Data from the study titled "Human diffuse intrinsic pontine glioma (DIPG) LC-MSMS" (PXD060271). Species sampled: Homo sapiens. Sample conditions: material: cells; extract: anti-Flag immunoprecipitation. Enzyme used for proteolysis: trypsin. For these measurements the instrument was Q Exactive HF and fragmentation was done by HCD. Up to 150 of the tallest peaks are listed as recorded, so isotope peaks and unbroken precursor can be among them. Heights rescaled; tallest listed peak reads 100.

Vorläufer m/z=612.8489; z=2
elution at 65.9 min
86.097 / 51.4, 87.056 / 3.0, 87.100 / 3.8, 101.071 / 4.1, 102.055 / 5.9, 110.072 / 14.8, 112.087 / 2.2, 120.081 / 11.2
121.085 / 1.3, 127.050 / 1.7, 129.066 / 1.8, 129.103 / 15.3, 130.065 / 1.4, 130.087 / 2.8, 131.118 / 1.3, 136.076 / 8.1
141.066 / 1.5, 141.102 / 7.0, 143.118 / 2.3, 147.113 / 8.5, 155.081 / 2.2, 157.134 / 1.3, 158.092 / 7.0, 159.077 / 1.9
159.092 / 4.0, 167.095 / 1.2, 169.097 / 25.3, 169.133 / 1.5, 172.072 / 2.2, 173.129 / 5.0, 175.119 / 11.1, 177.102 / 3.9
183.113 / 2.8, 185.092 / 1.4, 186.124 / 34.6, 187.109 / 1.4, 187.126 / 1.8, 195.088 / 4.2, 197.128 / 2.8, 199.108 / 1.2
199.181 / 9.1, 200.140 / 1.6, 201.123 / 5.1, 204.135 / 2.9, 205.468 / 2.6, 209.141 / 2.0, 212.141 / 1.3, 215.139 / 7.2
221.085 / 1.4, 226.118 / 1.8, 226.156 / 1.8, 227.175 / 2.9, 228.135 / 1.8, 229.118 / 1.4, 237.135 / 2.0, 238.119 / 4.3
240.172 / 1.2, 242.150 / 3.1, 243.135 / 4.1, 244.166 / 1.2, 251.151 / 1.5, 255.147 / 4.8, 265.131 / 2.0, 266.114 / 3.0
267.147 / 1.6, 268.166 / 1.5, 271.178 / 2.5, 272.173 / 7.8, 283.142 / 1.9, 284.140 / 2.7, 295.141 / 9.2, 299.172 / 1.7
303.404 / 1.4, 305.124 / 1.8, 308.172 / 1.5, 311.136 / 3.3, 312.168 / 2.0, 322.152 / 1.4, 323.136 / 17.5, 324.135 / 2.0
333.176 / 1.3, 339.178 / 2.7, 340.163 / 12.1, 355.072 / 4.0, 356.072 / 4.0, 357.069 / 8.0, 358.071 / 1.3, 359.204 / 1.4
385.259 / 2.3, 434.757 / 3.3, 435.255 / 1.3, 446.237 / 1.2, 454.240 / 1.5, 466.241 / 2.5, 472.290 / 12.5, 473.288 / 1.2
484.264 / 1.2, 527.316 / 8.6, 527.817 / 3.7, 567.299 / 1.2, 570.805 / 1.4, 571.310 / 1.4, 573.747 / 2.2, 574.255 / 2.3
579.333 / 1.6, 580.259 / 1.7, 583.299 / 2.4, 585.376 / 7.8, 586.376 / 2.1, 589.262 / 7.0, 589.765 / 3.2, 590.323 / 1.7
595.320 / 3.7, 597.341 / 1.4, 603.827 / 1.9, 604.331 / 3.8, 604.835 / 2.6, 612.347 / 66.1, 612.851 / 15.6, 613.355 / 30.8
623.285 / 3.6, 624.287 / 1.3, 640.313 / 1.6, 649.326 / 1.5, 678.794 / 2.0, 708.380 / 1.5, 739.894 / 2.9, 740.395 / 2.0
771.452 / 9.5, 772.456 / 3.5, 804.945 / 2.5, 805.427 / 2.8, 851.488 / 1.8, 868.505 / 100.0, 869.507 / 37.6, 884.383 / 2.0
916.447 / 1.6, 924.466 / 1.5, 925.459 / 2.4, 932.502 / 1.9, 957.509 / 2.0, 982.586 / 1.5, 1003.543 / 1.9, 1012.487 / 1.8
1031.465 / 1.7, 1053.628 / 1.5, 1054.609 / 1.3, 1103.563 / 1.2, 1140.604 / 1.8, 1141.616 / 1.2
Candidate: GNK(+57.02)PWISLPR
P(correct): 0.90
Formula: C56H89N17O14
Calculated mass: 1223.6775 Da
Matched intensity: 42%
Labelled peaks: 86.10 Imm-L/I, 87.06 Imm-N, 87.10 Imm-L/I M+1, 112.09 Imm-R-NH3, 158.09 y1-NH3, 159.09 Imm-W, 172.07 b2, 173.13 int(IS-CO), 175.12 y1, 183.11 int(IS-H2O), 201.12 int(IS), 255.15 y2-NH3, 272.17 y2, 284.14 int(PW), 339.18 b3-H2O, 340.16 b3-NH3, 385.26 y3, 434.76 y7²⁺, 435.26 y7²⁺ M+1, 454.24 b4, 472.29 y4, 527.32 y8²⁺, 527.82 y8²⁺ M+1, 583.30 int(NK(+57.02)PW), 585.38 y5, 586.38 y5 M+1, 597.34 int(PWISL), 604.33 prec-NH3²⁺, 604.84 prec-NH3²⁺ M+1, 612.85 prec²⁺, 771.45 y6, 772.46 y6 M+1, 851.49 y7-NH3, 868.51 y7, 869.51 y7 M+1, 1053.63 y8